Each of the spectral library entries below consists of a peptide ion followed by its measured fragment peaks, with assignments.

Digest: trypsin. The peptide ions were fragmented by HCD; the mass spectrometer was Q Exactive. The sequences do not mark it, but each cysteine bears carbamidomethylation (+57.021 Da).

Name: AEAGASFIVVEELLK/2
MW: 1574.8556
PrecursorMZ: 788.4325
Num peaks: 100
120.080 10 immonium F
129.065 8 internal AG
129.102 5 y1-H2O
130.086 4 y1-NH3
130.744 3
136.075 5
143.117 4
147.112 10 y1
155.081 17
169.133 4
173.091 48 a2
175.118 10
185.164 8
197.128 5
200.102 16 internal AGA
201.086 100 b2
201.121 6 internal VE-CO
212.102 4
213.086 4
213.159 7
227.101 14
229.117 5 internal VE
235.106 5 internal SF
244.092 4
258.107 7 internal EAG
260.195 9 y2
263.137 3
269.123 6
271.139 8
272.123 23 b3
272.170 15
283.139 8
284.121 6
286.102 8
287.133 8 internal AGAS
298.138 6
301.149 5 a4
303.176 9
311.134 17 b4-H2O
316.149 5
329.144 22 b4
345.155 7
355.159 11
358.167 4
372.186 16 a5
373.279 8 y3
382.171 6 b5-H2O
398.166 8
400.180 14 b5
402.246 6
416.188 8
417.173 3
434.202 7
442.191 4
457.227 4 internal VVEE
458.237 4
469.200 5 b6-H2O
471.245 4 internal VEEL
476.245 4
487.212 7 b6
502.322 15 y4
515.328 4
527.219 4
529.271 4
545.231 13
547.281 4
570.313 7
572.349 21
584.328 4
616.268 8 b7-H2O
631.364 25 y5
633.360 4
634.274 5 b7
646.353 4
679.389 4 y13-H2O++
683.397 7
685.433 9
730.433 39 y6
747.357 5 b8
779.380 5
800.462 15
804.411 6
829.499 68 y7
850.408 4
911.494 4
917.490 4
928.515 18
942.582 55 y8
975.487 7
1041.600 6
1045.545 4
1089.650 42 y9
1149.554 5
1158.656 4
1173.619 4
1176.682 68 y10
1247.718 16 y11
1253.673 6
1304.742 34 y12
1375.777 26 y13
Certainty: confident